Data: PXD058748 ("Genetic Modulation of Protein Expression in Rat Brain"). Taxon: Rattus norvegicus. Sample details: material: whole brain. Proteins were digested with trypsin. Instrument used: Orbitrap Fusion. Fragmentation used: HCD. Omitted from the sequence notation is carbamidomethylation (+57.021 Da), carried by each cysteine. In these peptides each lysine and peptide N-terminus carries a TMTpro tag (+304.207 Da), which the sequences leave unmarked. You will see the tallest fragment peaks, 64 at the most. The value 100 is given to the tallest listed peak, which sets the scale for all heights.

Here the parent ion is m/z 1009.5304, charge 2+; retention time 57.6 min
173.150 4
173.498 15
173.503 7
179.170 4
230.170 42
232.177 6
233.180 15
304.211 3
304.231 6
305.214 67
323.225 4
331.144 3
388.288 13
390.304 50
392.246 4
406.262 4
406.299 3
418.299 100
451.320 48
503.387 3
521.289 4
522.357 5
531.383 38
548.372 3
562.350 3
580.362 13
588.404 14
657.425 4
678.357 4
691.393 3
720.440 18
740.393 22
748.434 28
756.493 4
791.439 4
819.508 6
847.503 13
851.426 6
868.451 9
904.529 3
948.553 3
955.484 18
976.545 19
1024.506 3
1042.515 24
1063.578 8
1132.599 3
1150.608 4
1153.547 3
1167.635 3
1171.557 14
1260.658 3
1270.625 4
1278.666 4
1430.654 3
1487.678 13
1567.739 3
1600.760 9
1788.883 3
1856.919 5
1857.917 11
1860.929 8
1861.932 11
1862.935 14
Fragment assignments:
m/z 451.320: y1
m/z 580.362: y2
m/z 740.393: y3
m/z 868.451: y4
m/z 955.484: y5
m/z 1042.515: y6
m/z 1171.557: y7
m/z 1270.625: y8
m/z 1430.654: y9
m/z 1487.678: y10
m/z 1600.760: y11
m/z 418.299: b1
m/z 531.383: b2
m/z 588.404: b3
m/z 748.434: b4
m/z 847.503: b5
m/z 976.545: b6
m/z 1063.578: b7
m/z 1150.608: b8
m/z 1278.666: b9
m/z 1567.739: b11
m/z 562.350: y2-18
m/z 851.426: y4-17
m/z 1024.506: y6-18
m/z 1153.547: y7-18
m/z 1132.599: b8-18
m/z 1260.658: b9-18
m/z 390.304: a1
m/z 503.387: a2
m/z 720.440: a4
m/z 819.508: a5
m/z 948.553: a6
m/z 331.144: int LGC
m/z 305.214: whole tag
Potential peptides:
#1 ILGCVESSQCEK (secure, 99%)
Modified residues: only the fixed ones
Calculated mass: 2017.0469 Da
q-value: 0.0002
From protein: Zinc finger protein 483 (Zfp483, A6KDV6)
Protein positions: 410-421
Protein's organism: Rattus norvegicus
Observed mass: 2017.046 Da
Order not fixed by the main ion series: none